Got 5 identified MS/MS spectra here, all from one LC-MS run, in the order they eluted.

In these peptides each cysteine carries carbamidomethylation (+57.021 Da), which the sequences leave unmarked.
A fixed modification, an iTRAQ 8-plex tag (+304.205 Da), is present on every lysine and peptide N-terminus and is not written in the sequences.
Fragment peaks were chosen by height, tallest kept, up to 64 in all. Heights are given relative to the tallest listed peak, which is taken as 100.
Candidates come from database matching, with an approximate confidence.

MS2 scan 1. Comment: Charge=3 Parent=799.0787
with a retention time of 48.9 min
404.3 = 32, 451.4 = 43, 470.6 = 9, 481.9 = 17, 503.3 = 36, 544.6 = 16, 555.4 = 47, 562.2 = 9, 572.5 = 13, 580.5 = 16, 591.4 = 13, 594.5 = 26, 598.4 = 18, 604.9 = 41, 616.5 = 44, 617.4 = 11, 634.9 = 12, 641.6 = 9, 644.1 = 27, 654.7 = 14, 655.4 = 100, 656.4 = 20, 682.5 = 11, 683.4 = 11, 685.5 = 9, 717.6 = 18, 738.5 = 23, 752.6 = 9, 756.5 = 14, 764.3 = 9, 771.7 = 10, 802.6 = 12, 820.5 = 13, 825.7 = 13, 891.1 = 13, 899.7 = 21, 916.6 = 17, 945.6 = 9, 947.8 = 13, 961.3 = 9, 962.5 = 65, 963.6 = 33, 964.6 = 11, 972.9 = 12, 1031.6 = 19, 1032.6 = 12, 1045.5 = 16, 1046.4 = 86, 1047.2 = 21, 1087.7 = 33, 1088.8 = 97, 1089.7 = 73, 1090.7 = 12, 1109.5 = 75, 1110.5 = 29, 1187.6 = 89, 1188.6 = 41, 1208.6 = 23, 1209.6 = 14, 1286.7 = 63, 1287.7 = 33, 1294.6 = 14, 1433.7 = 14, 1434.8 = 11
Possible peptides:
  VVIGDQDGVVM[+15.9949]CFGM[+15.9949]K [0.99]
Cleavages seen: 12 of 15
Interpreted peaks:
404.3 = 32 [b1], 451.4 = 43 [y1], 470.6 = 9 [none], 481.9 = 17 [y5(2+)], 503.3 = 36 [b2], 544.6 = 16 [none], 555.4 = 47 [y6(2+)], 562.2 = 9 [none], 572.5 = 13 [none], 580.5 = 16 [none], 591.4 = 13 [none], 594.5 = 26 [b9(2+)], 598.4 = 18 [y2], 604.9 = 41 [y7(2+)], 616.5 = 44 [b3], 617.4 = 11 [b3 isotope], 634.9 = 12 [b10-18(2+)], 641.6 = 9 [none], 644.1 = 27 [b10(2+)], 654.7 = 14 [none], 655.4 = 100 [y3], 656.4 = 20 [y3 isotope], 682.5 = 11 [none], 683.4 = 11 [none], 685.5 = 9 [none], 717.6 = 18 [b11(2+)], 738.5 = 23 [none], 752.6 = 9 [none], 756.5 = 14 [none], 764.3 = 9 [none], 771.7 = 10 [none], 802.6 = 12 [y4], 820.5 = 13 [none], 825.7 = 13 [none], 891.1 = 13 [none], 899.7 = 21 [b14(2+)], 916.6 = 17 [b6], 945.6 = 9 [none], 947.8 = 13 [none], 961.3 = 9 [none], 962.5 = 65 [y5], 963.6 = 33 [y5 isotope], 964.6 = 11 [none], 972.9 = 12 [b15(2+)], 1031.6 = 19 [b7], 1032.6 = 12 [b7 isotope], 1045.5 = 16 [none], 1046.4 = 86 [none], 1047.2 = 21 [none], 1087.7 = 33 [none], 1088.8 = 97 [none], 1089.7 = 73 [none], 1090.7 = 12 [none], 1109.5 = 75 [y6], 1110.5 = 29 [y6 isotope], 1187.6 = 89 [b9], 1188.6 = 41 [b9 isotope], 1208.6 = 23 [y7], 1209.6 = 14 [y7 isotope], 1286.7 = 63 [b10], 1287.7 = 33 [b10 isotope], 1294.6 = 14 [none], 1433.7 = 14 [b11], 1434.8 = 11 [b11 isotope]

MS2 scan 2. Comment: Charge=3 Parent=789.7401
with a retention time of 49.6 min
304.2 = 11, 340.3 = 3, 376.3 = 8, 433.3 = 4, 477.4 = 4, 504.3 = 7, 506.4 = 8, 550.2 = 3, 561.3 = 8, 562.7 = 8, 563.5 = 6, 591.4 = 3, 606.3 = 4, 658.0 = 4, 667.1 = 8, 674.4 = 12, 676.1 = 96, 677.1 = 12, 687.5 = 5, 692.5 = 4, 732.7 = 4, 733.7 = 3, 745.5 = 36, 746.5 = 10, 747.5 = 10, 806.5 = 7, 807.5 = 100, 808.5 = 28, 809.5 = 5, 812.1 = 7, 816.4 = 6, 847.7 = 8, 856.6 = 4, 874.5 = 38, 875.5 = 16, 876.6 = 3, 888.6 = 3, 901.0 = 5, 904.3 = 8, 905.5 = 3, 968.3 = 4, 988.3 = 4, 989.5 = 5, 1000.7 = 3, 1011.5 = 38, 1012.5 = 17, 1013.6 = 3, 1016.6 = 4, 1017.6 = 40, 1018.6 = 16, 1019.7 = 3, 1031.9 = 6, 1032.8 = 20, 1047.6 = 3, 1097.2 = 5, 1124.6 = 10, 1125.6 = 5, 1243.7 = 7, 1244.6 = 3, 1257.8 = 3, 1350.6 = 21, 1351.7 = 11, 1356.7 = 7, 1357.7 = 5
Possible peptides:
  AQSTDPLPELHEALQEER [0.99]
Cleavages seen: 15 of 17
Interpreted peaks:
304.2 = 11 [y2], 340.3 = 3 [none], 376.3 = 8 [b1], 433.3 = 4 [y3], 477.4 = 4 [none], 504.3 = 7 [b2], 506.4 = 8 [y8(2+)], 550.2 = 3 [none], 561.3 = 8 [y4], 562.7 = 8 [none], 563.5 = 6 [none], 591.4 = 3 [b3], 606.3 = 4 [none], 658.0 = 4 [none], 667.1 = 8 [none], 674.4 = 12 [y5], 676.1 = 96 [y11(2+)], 677.1 = 12 [none], 687.5 = 5 [none], 692.5 = 4 [b4], 732.7 = 4 [none], 733.7 = 3 [none], 745.5 = 36 [y6], 746.5 = 10 [y6 isotope], 747.5 = 10 [none], 806.5 = 7 [none], 807.5 = 100 [b5], 808.5 = 28 [b5 isotope], 809.5 = 5 [none], 812.1 = 7 [b12(2+)], 816.4 = 6 [none], 847.7 = 8 [b13(2+)], 856.6 = 4 [none], 874.5 = 38 [y7], 875.5 = 16 [y7 isotope], 876.6 = 3 [none], 888.6 = 3 [none], 901.0 = 5 [none], 904.3 = 8 [none], 905.5 = 3 [none], 968.3 = 4 [none], 988.3 = 4 [none], 989.5 = 5 [none], 1000.7 = 3 [b7-17], 1011.5 = 38 [y8], 1012.5 = 17 [y8 isotope], 1013.6 = 3 [none], 1016.6 = 4 [none], 1017.6 = 40 [b7], 1018.6 = 16 [b7 isotope], 1019.7 = 3 [none], 1031.9 = 6 [none], 1032.8 = 20 [b16(2+)], 1047.6 = 3 [none], 1097.2 = 5 [b17(2+)], 1124.6 = 10 [y9], 1125.6 = 5 [y9 isotope], 1243.7 = 7 [b9], 1244.6 = 3 [b9 isotope], 1257.8 = 3 [none], 1350.6 = 21 [y11], 1351.7 = 11 [y11 isotope], 1356.7 = 7 [b10], 1357.7 = 5 [b10 isotope]

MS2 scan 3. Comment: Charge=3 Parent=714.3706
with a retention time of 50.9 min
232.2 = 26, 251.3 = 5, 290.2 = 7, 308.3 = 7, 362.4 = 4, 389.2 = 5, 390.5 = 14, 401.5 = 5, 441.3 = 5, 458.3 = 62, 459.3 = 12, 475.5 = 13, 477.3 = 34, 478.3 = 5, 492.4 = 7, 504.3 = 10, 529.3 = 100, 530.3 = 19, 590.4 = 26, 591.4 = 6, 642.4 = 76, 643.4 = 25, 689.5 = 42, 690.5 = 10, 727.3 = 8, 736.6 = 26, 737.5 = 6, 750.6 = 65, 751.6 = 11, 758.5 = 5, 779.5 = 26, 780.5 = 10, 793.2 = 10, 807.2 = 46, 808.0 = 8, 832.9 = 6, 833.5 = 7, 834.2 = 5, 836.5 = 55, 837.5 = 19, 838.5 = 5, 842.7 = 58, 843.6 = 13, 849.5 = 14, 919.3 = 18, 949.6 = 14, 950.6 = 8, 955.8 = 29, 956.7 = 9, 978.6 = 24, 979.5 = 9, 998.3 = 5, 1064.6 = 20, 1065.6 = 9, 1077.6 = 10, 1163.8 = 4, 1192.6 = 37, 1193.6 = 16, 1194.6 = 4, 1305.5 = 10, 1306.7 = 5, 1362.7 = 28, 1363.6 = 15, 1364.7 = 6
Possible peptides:
  GDLVCEVDLGHLAPEGR [0.99]
Cleavages seen: 14 of 16
Interpreted peaks:
232.2 = 26 [y2], 251.3 = 5 [none], 290.2 = 7 [none], 308.3 = 7 [none], 362.4 = 4 [b1], 389.2 = 5 [none], 390.5 = 14 [y7(2+)], 401.5 = 5 [none], 441.3 = 5 [y4-17], 458.3 = 62 [y4], 459.3 = 12 [none], 475.5 = 13 [y9(2+)], 477.3 = 34 [b2], 478.3 = 5 [b2 isotope], 492.4 = 7 [none], 504.3 = 10 [none], 529.3 = 100 [y5], 530.3 = 19 [y5 isotope], 590.4 = 26 [b3], 591.4 = 6 [b3 isotope], 642.4 = 76 [y6], 643.4 = 25 [y6 isotope], 689.5 = 42 [b4], 690.5 = 10 [b4 isotope], 727.3 = 8 [y13(2+)], 736.6 = 26 [none], 737.5 = 6 [none], 750.6 = 65 [b11(2+)], 751.6 = 11 [none], 758.5 = 5 [none], 779.5 = 26 [y7], 780.5 = 10 [y7 isotope], 793.2 = 10 [none], 807.2 = 46 [b12(2+)], 808.0 = 8 [none], 832.9 = 6 [y15(2+)], 833.5 = 7 [none], 834.2 = 5 [none], 836.5 = 55 [y8], 837.5 = 19 [y8 isotope], 838.5 = 5 [none], 842.7 = 58 [b13(2+)], 843.6 = 13 [none], 849.5 = 14 [b5], 919.3 = 18 [none], 949.6 = 14 [y9], 950.6 = 8 [y9 isotope], 955.8 = 29 [b15(2+)], 956.7 = 9 [none], 978.6 = 24 [b6], 979.5 = 9 [b6 isotope], 998.3 = 5 [none], 1064.6 = 20 [y10], 1065.6 = 9 [y10 isotope], 1077.6 = 10 [b7], 1163.8 = 4 [y11], 1192.6 = 37 [b8], 1193.6 = 16 [b8 isotope], 1194.6 = 4 [none], 1305.5 = 10 [none], 1306.7 = 5 [none], 1362.7 = 28 [b10], 1363.6 = 15 [b10 isotope], 1364.7 = 6 [none]

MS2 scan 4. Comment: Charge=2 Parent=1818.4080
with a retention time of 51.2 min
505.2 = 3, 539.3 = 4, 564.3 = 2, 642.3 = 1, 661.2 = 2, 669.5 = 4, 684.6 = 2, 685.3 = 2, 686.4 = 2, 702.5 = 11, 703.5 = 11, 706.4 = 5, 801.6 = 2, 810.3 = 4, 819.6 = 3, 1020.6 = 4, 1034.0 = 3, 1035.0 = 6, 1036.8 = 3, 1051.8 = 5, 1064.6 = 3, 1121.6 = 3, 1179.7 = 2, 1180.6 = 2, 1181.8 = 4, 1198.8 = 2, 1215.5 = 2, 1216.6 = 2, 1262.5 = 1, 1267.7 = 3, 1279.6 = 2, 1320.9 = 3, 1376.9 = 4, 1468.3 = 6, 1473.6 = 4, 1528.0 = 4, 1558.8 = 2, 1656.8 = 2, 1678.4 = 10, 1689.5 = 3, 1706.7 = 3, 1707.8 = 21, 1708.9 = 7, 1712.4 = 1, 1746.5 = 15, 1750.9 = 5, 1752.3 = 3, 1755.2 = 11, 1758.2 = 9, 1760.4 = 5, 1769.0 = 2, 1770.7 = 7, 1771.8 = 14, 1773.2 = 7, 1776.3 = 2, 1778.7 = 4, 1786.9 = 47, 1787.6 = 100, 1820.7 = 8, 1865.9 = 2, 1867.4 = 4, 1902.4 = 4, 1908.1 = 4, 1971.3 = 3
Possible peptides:
  SGDAAIVDM[+15.9949]VPGKPM[+15.9949]CVESFSDYPPLGR [0.90]
Cleavages seen: 9 of 27
Interpreted peaks:
505.2 = 3 [none], 539.3 = 4 [y5], 564.3 = 2 [b3], 642.3 = 1 [none], 661.2 = 2 [none], 669.5 = 4 [none], 684.6 = 2 [y6-18], 685.3 = 2 [none], 686.4 = 2 [none], 702.5 = 11 [y6], 703.5 = 11 [none], 706.4 = 5 [b5], 801.6 = 2 [b6-18], 810.3 = 4 [none], 819.6 = 3 [b6], 1020.6 = 4 [none], 1034.0 = 3 [none], 1035.0 = 6 [none], 1036.8 = 3 [none], 1051.8 = 5 [y9], 1064.6 = 3 [none], 1121.6 = 3 [none], 1179.7 = 2 [none], 1180.6 = 2 [none], 1181.8 = 4 [none], 1198.8 = 2 [none], 1215.5 = 2 [none], 1216.6 = 2 [none], 1262.5 = 1 [none], 1267.7 = 3 [y11], 1279.6 = 2 [b10], 1320.9 = 3 [none], 1376.9 = 4 [b11], 1468.3 = 6 [none], 1473.6 = 4 [none], 1528.0 = 4 [none], 1558.8 = 2 [none], 1656.8 = 2 [y14-17], 1678.4 = 10 [none], 1689.5 = 3 [none], 1706.7 = 3 [none], 1707.8 = 21 [none], 1708.9 = 7 [none], 1712.4 = 1 [none], 1746.5 = 15 [none], 1750.9 = 5 [none], 1752.3 = 3 [none], 1755.2 = 11 [none], 1758.2 = 9 [none], 1760.4 = 5 [none], 1769.0 = 2 [none], 1770.7 = 7 [none], 1771.8 = 14 [none], 1773.2 = 7 [none], 1776.3 = 2 [none], 1778.7 = 4 [none], 1786.9 = 47 [none], 1787.6 = 100 [none], 1820.7 = 8 [none], 1865.9 = 2 [none], 1867.4 = 4 [none], 1902.4 = 4 [none], 1908.1 = 4 [none], 1971.3 = 3 [none]

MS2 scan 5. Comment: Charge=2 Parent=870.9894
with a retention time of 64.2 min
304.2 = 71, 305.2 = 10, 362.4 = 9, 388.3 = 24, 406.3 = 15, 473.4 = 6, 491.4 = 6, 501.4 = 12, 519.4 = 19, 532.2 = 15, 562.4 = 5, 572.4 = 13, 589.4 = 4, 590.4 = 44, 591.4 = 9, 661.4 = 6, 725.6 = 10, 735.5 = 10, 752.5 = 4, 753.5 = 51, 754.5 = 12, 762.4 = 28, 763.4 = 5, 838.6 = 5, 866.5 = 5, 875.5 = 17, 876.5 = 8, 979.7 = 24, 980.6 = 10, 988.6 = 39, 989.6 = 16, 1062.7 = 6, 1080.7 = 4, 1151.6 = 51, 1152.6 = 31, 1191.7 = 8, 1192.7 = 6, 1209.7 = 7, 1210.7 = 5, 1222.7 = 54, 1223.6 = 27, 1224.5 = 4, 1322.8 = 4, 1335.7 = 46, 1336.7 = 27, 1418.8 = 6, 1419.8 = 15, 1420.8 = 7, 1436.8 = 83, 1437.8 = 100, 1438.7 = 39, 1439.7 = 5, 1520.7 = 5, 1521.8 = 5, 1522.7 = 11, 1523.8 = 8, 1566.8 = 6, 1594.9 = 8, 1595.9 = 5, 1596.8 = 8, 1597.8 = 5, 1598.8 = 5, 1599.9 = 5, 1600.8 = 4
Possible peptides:
  TLAYIITELDER [0.99]
Cleavages seen: 11 of 11
Interpreted peaks:
304.2 = 71 [y2], 305.2 = 10 [none], 362.4 = 9 [none], 388.3 = 24 [none], 406.3 = 15 [b1], 473.4 = 6 [none], 491.4 = 6 [a2], 501.4 = 12 [b2-18], 519.4 = 19 [b2], 532.2 = 15 [y4], 562.4 = 5 [a3], 572.4 = 13 [b3-18], 589.4 = 4 [none], 590.4 = 44 [b3], 591.4 = 9 [b3 isotope], 661.4 = 6 [y5], 725.6 = 10 [a4], 735.5 = 10 [b4-18], 752.5 = 4 [none], 753.5 = 51 [b4], 754.5 = 12 [b4 isotope], 762.4 = 28 [y6], 763.4 = 5 [y6 isotope], 838.6 = 5 [a5], 866.5 = 5 [b5], 875.5 = 17 [y7], 876.5 = 8 [y7 isotope], 979.7 = 24 [b6], 980.6 = 10 [b6 isotope], 988.6 = 39 [y8], 989.6 = 16 [y8 isotope], 1062.7 = 6 [b7-18], 1080.7 = 4 [b7], 1151.6 = 51 [y9], 1152.6 = 31 [y9 isotope], 1191.7 = 8 [b8-18], 1192.7 = 6 [b8-18 isotope], 1209.7 = 7 [b8], 1210.7 = 5 [b8 isotope], 1222.7 = 54 [y10], 1223.6 = 27 [y10 isotope], 1224.5 = 4 [none], 1322.8 = 4 [b9], 1335.7 = 46 [y11], 1336.7 = 27 [y11 isotope], 1418.8 = 6 [none], 1419.8 = 15 [b10-18], 1420.8 = 7 [b10-18 isotope], 1436.8 = 83 [none], 1437.8 = 100 [b10], 1438.7 = 39 [b10 isotope], 1439.7 = 5 [none], 1520.7 = 5 [none], 1521.8 = 5 [none], 1522.7 = 11 [none], 1523.8 = 8 [none], 1566.8 = 6 [b11], 1594.9 = 8 [none], 1595.9 = 5 [none], 1596.8 = 8 [none], 1597.8 = 5 [none], 1598.8 = 5 [none], 1599.9 = 5 [none], 1600.8 = 4 [none]

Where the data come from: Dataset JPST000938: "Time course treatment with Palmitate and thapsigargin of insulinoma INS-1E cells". This sample is of Rattus rattus origin. Sample conditions: material: INS-1E insulinoma cells; strain: INS-1E. Protein digestion was performed with trypsin. Mass spectrometer LTQ Orbitrap Velos, fragmentation CID. Fragments were measured at unit resolution, so match them within 0.5 m/z.